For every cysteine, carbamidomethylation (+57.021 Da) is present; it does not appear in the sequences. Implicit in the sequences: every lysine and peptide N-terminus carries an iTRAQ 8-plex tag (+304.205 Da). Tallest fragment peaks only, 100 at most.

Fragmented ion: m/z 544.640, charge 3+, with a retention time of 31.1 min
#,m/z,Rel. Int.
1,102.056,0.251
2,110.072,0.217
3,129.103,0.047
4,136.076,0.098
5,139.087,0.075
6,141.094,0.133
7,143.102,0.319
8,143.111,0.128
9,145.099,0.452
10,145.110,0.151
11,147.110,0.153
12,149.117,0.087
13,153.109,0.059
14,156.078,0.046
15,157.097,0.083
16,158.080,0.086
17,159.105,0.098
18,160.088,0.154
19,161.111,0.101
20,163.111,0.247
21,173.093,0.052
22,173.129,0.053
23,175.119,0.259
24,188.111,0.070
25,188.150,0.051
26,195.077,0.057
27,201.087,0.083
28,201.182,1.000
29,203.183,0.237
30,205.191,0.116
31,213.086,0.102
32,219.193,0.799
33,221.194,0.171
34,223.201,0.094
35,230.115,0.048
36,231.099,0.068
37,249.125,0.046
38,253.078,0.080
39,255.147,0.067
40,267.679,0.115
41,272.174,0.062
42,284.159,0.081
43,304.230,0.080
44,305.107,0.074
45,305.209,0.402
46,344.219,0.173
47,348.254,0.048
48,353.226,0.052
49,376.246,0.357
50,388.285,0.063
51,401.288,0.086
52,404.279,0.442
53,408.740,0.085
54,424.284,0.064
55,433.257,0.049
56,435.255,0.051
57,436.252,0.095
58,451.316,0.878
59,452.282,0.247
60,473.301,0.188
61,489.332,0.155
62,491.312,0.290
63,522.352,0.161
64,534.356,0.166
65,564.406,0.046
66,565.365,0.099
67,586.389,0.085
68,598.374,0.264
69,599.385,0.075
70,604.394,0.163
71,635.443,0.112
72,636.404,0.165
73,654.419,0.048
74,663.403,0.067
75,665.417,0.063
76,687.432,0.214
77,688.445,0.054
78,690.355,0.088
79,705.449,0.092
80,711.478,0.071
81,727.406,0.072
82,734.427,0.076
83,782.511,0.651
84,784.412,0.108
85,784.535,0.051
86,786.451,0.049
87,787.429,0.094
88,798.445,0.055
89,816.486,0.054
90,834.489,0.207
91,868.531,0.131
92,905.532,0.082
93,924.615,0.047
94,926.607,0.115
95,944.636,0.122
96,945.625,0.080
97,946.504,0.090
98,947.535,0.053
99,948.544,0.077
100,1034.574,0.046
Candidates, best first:
1. VSLTEAEM(+15.99)K, 0.99
PTMs: oxidation on M8
Chemical formula: C56[13C]14H122N16[15N]2O23S
Calculated monoisotopic mass: 1630.9061 Da
Matched intensity: 23%
From protein: Spermatogonial stem-cell renewal factor (C7M84_019389, A0A3R7P724)
Residues: 530-538
Protein's organism: Penaeus vannamei
Measured neutral mass: 1630.898 Da
Explained peaks:
  451.32 y1
  404.28 b1
  491.31 b2
  102.06 Imm-E
  687.43 b4-H2O
  834.49 b5
  473.30 b2-H2O
  534.36 y2-CH4SO
  604.39 b3
  705.45 b4
  586.39 b3-H2O
  905.53 b6
  727.41 y3
  663.40 y3-CH4SO
  798.45 y4
  816.49 b5-H2O
  1034.57 b7

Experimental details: Organism: Penaeus vannamei. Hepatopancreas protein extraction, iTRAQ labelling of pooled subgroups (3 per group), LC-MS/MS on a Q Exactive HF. Sample conditions: material: hepatopancreas; treatment: white spot syndrome virus infection; time: 12 h post infection. The sample was digested using trypsin. Instrument = Q Exactive HF.